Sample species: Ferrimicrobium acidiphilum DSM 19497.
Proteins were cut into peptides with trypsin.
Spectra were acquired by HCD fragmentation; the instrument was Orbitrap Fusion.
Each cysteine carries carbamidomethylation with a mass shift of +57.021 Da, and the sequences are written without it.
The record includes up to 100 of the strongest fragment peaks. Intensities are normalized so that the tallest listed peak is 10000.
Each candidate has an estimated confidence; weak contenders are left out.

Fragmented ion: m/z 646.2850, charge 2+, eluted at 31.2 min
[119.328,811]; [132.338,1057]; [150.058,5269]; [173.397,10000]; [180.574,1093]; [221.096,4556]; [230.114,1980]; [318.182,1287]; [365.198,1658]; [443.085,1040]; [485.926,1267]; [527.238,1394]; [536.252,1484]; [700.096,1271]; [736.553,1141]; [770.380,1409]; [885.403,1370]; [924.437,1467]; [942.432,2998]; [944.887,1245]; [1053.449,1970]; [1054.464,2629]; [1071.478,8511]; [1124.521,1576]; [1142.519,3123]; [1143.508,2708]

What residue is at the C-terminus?
Residue: methionine (M).

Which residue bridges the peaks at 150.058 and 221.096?
The residue matching the gap of 71.038 is alanine (A), residue mass 71.037.

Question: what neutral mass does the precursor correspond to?
Evaluating 2 × (m/z − 1.00728) gives 1290.555 Da.

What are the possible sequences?
QVHLYEDGEAM
Confidence in the match: 0.99

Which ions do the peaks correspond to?
150.058 -> y1, 221.096 -> y2, 365.198 -> b3, 527.238 -> b9-H2O^2+, 770.380 -> b6, 885.403 -> b7, 924.437 -> b8-H2O, 942.432 -> b8, 1053.449 -> b9-H2O, 1054.464 -> b9-NH3, 1071.478 -> b9, 1124.521 -> b10-H2O, 1142.519 -> b10

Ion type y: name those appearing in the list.
y1 and y2.